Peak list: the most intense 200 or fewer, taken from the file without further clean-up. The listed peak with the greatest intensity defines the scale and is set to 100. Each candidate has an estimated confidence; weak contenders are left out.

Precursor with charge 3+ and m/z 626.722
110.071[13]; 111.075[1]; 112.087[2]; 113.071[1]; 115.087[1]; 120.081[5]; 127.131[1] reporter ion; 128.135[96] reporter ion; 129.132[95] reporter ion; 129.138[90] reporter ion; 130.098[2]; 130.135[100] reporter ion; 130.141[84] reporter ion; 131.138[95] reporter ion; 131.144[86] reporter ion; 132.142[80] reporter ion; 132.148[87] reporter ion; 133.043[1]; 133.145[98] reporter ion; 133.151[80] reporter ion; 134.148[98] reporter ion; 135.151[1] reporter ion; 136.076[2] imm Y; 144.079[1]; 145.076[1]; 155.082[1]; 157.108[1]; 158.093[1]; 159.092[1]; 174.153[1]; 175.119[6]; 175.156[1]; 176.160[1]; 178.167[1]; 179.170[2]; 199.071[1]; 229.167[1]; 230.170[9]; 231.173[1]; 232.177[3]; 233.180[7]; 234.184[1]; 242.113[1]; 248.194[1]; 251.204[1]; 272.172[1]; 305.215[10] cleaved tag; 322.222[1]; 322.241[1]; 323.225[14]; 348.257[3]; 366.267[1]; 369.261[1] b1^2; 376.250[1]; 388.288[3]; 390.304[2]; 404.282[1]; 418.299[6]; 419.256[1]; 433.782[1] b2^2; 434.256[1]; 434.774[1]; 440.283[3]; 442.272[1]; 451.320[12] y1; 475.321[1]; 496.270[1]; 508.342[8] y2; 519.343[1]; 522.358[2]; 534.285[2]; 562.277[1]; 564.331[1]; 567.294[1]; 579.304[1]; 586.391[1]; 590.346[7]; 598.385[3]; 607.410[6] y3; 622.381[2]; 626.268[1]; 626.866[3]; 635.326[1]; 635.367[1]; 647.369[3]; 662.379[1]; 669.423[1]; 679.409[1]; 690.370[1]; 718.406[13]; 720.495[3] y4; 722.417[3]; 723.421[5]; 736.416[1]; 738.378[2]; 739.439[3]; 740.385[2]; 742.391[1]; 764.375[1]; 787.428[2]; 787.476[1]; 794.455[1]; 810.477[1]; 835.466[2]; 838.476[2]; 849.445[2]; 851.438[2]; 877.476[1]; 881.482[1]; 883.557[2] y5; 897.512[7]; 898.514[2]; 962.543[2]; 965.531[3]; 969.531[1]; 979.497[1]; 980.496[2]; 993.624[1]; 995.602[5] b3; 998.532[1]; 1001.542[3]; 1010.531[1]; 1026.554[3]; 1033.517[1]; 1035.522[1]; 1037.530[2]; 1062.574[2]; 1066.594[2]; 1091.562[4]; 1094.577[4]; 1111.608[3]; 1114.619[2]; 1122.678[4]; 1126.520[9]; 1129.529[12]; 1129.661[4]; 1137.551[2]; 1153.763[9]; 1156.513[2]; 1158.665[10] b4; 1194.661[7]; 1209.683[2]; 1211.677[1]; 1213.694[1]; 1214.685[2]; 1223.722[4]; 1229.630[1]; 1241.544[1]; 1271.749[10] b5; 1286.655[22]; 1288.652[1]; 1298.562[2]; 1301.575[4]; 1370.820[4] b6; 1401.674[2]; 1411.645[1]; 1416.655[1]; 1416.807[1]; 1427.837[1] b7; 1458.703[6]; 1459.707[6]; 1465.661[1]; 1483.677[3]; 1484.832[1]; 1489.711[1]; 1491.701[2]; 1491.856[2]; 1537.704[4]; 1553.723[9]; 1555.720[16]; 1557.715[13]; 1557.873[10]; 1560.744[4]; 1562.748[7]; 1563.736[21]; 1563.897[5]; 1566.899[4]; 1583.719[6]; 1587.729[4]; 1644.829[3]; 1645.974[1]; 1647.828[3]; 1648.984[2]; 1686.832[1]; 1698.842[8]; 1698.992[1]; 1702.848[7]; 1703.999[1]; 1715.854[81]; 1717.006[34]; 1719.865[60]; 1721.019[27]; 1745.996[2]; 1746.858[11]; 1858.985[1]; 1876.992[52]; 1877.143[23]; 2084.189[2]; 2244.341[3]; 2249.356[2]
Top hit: (tmtpro)-K(tmtpro)EEYIVGK(tmtpro)
Conf.: high
Also possible: n/a
Modified residues: a TMTpro tag on the N-terminus, a TMTpro tag on K1 and a TMTpro tag on K8; Elemental formula: C68[13C]21H147N13[15N]6O23; Bonds covered: 7 of 7; Species: Rattus norvegicus; Residues whose order the peaks leave open: none

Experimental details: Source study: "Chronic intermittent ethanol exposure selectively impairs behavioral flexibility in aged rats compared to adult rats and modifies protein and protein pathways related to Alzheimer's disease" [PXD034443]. Sample: Rattus norvegicus. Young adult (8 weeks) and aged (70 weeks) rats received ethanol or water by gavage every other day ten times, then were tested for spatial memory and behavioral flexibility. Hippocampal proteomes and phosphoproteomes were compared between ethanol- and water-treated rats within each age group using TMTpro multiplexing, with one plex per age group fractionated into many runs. Experimental condition: material: hippocampus; time: aged (70 weeks old at start); tmt mix: ethanol gavage and water gavage rats; fraction: 7. The proteins were cleaved with trypsin. The data come from Q Exactive HF.